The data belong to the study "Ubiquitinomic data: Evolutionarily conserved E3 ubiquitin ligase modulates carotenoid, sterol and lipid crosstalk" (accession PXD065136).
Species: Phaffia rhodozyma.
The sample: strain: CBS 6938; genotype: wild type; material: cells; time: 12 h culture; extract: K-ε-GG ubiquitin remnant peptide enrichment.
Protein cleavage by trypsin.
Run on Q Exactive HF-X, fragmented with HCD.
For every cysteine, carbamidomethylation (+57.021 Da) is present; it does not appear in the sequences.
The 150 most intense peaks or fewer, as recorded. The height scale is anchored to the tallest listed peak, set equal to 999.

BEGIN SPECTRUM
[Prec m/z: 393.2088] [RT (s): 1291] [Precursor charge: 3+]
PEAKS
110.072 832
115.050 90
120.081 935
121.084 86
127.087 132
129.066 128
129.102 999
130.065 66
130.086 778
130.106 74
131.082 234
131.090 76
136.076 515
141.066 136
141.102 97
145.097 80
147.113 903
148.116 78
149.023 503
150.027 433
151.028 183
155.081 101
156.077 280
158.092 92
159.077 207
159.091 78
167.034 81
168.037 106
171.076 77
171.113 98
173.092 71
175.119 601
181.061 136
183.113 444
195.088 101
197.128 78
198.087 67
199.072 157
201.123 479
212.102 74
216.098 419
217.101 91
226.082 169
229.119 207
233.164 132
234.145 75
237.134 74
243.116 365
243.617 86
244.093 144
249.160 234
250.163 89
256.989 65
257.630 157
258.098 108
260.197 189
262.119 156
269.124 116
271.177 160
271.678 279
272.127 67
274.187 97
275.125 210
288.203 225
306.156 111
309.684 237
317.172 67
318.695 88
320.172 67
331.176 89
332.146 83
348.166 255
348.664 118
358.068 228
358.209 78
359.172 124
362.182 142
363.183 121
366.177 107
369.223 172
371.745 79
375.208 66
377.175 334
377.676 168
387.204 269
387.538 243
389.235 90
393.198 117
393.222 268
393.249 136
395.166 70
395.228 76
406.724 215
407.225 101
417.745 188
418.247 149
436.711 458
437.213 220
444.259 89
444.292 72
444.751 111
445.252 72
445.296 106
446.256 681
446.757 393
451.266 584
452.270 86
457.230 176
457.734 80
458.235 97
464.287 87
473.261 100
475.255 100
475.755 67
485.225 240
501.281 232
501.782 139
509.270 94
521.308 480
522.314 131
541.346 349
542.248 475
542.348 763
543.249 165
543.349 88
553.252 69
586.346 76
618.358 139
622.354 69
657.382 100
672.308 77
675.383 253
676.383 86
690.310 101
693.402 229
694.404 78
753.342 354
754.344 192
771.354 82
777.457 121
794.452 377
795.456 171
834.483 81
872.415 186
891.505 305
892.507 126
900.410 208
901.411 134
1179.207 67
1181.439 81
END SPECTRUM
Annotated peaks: 147.113: y1, 260.197: y2, 464.287: y4, 521.308: y5, 618.358: y6, 309.684: y6++, 675.383: y7, 406.724: y8++, 475.255: y9++, 317.172: y9+++, 229.119: b2, 366.177: b3, 771.354: b8, 129.102: y1-H2O, 130.086: y1-NH3, 348.166: b3-H2O, 485.225: b4-H2O, 243.116: b4-H2O++, 542.248: b5-H2O, 753.342: b8-H2O, 377.175: b8-H2O++, 900.410: b9-H2O, 201.123: a2, 387.204: p-H2O+++, 212.102: int GPG, 262.119: int GGF, 269.124: int GPGG, 332.146: int HHG, 359.172: int PGGF, 110.072: immonium H, 120.081: immonium F, 121.084: immonium F iso1, 130.106: y1-H2O iso1, 131.090: y1-NH3 iso1, 148.116: y1 iso1, 243.617: b4-H2O++ iso1, 377.676: b8-H2O++ iso1, 387.538: p-H2O+++ iso1, 407.225: y8++ iso1, 475.755: y9++ iso1, 522.314: y5 iso1, 543.249: b5-H2O iso1, 676.383: y7 iso1, 754.344: b8-H2O iso1, 901.411: b9-H2O iso1
Peptide: EVHHGPGGFIK 0.99
Mods: none | Calculated monoisotopic mass: 1176.6040 Da | Explained intensity: 40% | Cleavages seen: 9 of 10 | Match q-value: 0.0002 | Protein match: Uncharacterized protein (A0A0F7SF07) | Position in protein: 422-432